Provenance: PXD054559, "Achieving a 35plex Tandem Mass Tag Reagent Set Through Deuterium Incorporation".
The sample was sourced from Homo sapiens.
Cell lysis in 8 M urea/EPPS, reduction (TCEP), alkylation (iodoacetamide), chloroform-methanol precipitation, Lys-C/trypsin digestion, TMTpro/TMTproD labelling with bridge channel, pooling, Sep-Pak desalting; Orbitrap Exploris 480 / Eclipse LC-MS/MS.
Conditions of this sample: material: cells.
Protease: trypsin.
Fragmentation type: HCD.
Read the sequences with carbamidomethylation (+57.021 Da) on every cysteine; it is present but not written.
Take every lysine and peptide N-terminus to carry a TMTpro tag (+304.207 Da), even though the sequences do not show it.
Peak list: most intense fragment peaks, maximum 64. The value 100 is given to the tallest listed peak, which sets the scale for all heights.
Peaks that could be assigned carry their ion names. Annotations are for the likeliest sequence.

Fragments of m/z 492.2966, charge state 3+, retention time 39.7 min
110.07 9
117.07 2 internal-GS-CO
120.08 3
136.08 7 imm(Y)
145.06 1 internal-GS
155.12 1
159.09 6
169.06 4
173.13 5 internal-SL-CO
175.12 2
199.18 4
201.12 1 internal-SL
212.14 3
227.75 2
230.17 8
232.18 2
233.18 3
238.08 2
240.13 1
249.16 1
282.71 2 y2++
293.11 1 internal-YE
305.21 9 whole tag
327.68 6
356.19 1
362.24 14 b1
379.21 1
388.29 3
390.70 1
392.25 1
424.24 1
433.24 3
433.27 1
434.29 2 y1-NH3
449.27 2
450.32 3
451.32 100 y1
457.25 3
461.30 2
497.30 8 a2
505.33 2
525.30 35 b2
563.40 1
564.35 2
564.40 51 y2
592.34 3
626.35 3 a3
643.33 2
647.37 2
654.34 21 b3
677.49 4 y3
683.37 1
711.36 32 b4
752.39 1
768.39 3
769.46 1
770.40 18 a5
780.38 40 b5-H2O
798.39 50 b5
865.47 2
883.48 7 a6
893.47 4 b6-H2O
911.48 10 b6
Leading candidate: GYEGSLIK
Match confidence: 99%
PTMs: only the fixed ones | Chemical formula: C55[13C]14H113N11[15N]4O19 | Monoisotopic mass: 1473.8688 Da | Mass error: -0.6 ppm | Share of listed intensity explained: 81% | Cleavages seen: 7 of 7 | Observed mass: 1473.868 Da